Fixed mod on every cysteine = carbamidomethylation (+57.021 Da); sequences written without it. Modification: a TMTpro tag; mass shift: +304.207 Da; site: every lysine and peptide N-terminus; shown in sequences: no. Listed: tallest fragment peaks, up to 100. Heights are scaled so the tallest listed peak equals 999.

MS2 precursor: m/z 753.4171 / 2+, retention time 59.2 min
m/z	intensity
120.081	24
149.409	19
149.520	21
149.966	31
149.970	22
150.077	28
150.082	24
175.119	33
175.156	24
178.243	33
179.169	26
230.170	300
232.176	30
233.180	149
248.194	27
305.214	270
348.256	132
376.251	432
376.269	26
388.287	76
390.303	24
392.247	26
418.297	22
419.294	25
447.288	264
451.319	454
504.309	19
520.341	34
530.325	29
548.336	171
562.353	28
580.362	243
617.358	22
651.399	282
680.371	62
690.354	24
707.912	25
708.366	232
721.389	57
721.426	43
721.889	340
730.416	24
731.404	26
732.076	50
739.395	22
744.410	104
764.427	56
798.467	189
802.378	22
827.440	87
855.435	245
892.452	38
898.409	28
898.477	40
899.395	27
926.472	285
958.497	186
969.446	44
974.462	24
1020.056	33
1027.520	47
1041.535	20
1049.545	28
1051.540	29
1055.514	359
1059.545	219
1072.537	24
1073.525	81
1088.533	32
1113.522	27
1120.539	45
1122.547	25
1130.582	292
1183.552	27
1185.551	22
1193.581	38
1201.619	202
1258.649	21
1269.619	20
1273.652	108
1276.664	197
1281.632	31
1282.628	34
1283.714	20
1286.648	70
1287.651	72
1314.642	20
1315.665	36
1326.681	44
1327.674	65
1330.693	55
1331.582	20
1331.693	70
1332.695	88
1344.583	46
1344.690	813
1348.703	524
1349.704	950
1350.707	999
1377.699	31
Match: AATCFAEK (0.99)
Modifications: only the fixed ones
Calculated mass: 1504.8205 Da
Backbone bonds with an ion: 7 of 7
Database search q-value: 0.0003
Protein: Starch-binding domain-containing protein 1 (STBD1, O95210)
Protein positions: 165-172
Order taken from the database: none
Peak annotations: y1 = 451.319; b1 = 376.251; b7 = 1055.514; y7 = 1130.582; b6 = 926.472; y3 = 651.399; cleaved tag = 305.214; b2 = 447.288; b5 = 855.435; y2 = 580.362; b4 = 708.366; y6 = 1059.545; y4 = 798.467; y5 = 958.497; b3 = 548.336; a1 = 348.256; parent-H2O^2+ = 744.410; a5 = 827.440; a4 = 680.371; a7 = 1027.520; a6 = 898.477; a3 = 520.341; b3-H2O = 530.325; y2-H2O = 562.353; a2 = 419.294; b4-H2O = 690.354; imm(F) = 120.081; y6-H2O = 1041.535

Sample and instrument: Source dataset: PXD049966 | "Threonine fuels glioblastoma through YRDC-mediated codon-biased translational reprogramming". The sample comes from Homo sapiens. Enzymatic digestion was performed using trypsin. Acquisition details: instrument Orbitrap Fusion Lumos, fragmentation HCD.